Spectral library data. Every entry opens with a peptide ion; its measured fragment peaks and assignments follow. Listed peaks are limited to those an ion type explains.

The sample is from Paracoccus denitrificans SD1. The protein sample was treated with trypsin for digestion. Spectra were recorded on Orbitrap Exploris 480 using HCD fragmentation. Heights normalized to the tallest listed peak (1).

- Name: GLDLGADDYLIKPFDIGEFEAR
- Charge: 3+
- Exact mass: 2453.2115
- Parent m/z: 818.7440
#Product m/z|rel_int|ion
171.113|0.347|b2
175.119|0.049|y1
201.123|0.188|int. LD-CO
229.118|0.100|int. LD
242.187|0.060|int. IK
246.156|0.103|y2
286.139|0.765|b3
357.176|0.056|int. DLGA
359.120|0.051|int. GADD
392.181|0.075|int. DYL
394.125|0.084|int. DDY
507.209|0.081|int. DDYL
522.267|0.073|y4
590.785|0.072|y10(2+)
654.832|0.188|y11(2+)
708.330|0.134|y6
821.415|0.203|y7
849.450|0.084|y14(2+)
849.947|0.105|y14(2+)+i
906.964|0.068|y15(2+)
936.441|0.084|y8
964.472|0.098|y16(2+)
999.995|0.100|y17(2+)
1000.495|0.148|y17(2+)+i
1028.507|0.445|y18(2+)
1083.508|0.054|y9
1085.049|0.103|y19(2+)
1085.547|0.160|y19(2+)+i
1142.561|0.122|y20(2+)
1143.061|0.202|y20(2+)+i
1180.564|1.000|y10
1308.661|0.340|y11
1421.740|0.149|y12
Posterior probability: 0.99

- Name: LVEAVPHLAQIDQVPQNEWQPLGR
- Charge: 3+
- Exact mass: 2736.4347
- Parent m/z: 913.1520
#Product m/z|rel_int|ion
213.160|0.130|b2
226.118|0.089|int. PQ
232.140|0.070|y2
244.093|0.049|int. DQ
300.154|0.031|int. VEA
340.162|0.041|int. PQN
342.203|0.050|b3
357.176|0.031|int. QID
413.239|0.109|b4
442.277|0.352|y4
469.204|0.072|int. PQNE
512.309|0.061|b5
570.337|0.074|y5
604.296|0.076|y10-NH3(2+)
612.809|0.411|y10(2+)
660.385|0.031|int. PHLAQI
756.415|0.127|y6
783.341|0.060|int. PQNEWQ
859.505|0.038|b8
885.456|0.054|y7
930.543|0.040|b9
999.500|0.139|y8
1058.600|0.093|b10
1127.560|0.047|y9
1171.685|0.055|b11
1207.587|0.050|y10-NH3
1224.612|1.000|y10
1286.710|0.098|b12
1414.767|0.156|b13
1485.850|0.039|a14
1513.838|0.251|b14
Posterior probability: 0.99

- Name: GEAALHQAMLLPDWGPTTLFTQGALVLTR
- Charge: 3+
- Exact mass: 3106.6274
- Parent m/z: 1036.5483
#Product m/z|rel_int|ion
213.087|0.085|int. PD
215.138|0.062|int. TL
389.251|0.271|y3
399.164|0.065|int. PDW
488.317|0.133|y4
579.286|0.069|b6
601.398|0.090|y5
707.344|0.095|b7
729.460|0.371|y7
759.434|0.090|y14(2+)
778.387|0.080|b8
857.517|0.259|y8
909.426|0.136|b9
936.459|0.110|b18-H2O(2+)
958.571|0.533|y9
987.034|0.245|y18(2+)
1022.509|0.498|b10
1105.643|0.943|y10
1135.590|1.000|b11
1218.706|0.341|y11
1319.750|0.272|y12
1347.677|0.227|b13
1517.845|0.243|y14
1533.751|0.075|b14
1574.886|0.277|y15
1575.883|0.326|y15+i
1590.764|0.133|b15
1973.062|0.091|y18
Posterior probability: 0.99

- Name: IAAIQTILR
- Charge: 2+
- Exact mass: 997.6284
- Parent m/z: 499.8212
#Product m/z|rel_int|ion
74.061|0.049|imm. T
84.045|0.037|imm. Q-NH3
86.097|1.000|imm. L/I
101.071|0.049|imm. Q
157.133|0.365|a2
175.119|0.147|y1
185.128|0.392|b2
256.165|0.227|b3
288.203|0.033|y2
306.695|0.029|y5-H2O(2+)
401.287|0.029|y3
502.335|0.118|y4
612.381|0.028|y5-H2O
630.393|0.281|y5
743.477|0.138|y6
814.513|0.360|y7
885.549|0.219|y8
Posterior probability: 0.99

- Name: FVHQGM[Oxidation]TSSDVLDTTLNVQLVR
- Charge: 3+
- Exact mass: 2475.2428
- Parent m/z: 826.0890
#Product m/z|rel_int|ion
175.119|0.346|y1
274.187|0.194|y2
387.271|0.193|y3
515.328|0.393|y4
544.727|0.129|b10-H2O(2+)
553.732|0.483|b10(2+)
614.398|0.298|y5
728.440|1.000|y6
758.838|0.123|b14-H2O(2+)
809.368|0.151|b15-H2O(2+)
817.369|0.137|b7
841.526|0.663|y7
942.573|0.438|y8
1043.630|0.435|y9
1106.451|0.565|b10
1140.638|0.143|y10-H2O
1158.648|0.840|y10
1205.527|0.547|b11
1271.743|0.279|y11
1318.621|0.144|b12
Posterior probability: 0.99

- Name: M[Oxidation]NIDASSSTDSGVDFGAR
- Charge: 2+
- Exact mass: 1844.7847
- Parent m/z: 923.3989
#Product m/z|rel_int|ion
175.119|0.162|y1
198.087|0.112|b2-CH4SO
245.059|0.088|b2-NH3
262.085|0.894|b2
303.177|0.151|y3
311.171|0.133|b3-CH4SO
347.175|0.165|a3
375.169|0.792|b3
450.246|0.510|y4
473.173|0.092|b4-NH3
490.196|0.300|b4
561.234|0.140|b5
565.272|0.204|y5
721.365|0.171|y7
808.395|0.470|y8
914.389|0.159|precursor-H2O(2+)
1024.478|0.261|y10
1111.502|0.445|y11
1198.535|0.646|y12
1285.566|0.873|y13
1356.599|0.504|y14
1453.626|0.088|y15-H2O
1471.629|1.000|y15
1584.700|0.186|y16
Posterior probability: 0.99